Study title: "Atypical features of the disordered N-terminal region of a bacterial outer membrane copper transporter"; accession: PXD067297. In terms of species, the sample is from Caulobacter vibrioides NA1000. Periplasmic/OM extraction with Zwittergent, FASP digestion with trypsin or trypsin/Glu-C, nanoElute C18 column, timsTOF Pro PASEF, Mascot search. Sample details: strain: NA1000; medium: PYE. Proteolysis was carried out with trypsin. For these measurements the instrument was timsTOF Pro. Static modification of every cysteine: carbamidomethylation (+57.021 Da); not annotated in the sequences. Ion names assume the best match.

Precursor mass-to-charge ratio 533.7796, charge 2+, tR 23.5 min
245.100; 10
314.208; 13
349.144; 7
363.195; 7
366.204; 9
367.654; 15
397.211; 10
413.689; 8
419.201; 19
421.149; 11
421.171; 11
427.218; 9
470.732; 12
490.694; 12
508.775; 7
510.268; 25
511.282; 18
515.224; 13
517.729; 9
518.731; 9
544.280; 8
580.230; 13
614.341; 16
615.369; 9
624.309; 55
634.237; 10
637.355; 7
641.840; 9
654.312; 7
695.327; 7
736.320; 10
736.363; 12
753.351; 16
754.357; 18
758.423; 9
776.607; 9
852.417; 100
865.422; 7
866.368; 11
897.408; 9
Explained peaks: b3 314.208, y3 363.195, y4 510.268, y5 624.309, y6-NH3 736.320, y6 753.351, y7 852.417
Ranked matches:
#1 TIVENFSTR (almost certain)
Mods: none; Formula: C46H75N13O16; Matched intensity: 39%; Species: Caulobacter vibrioides; Precursor neutral mass: 1065.545 Da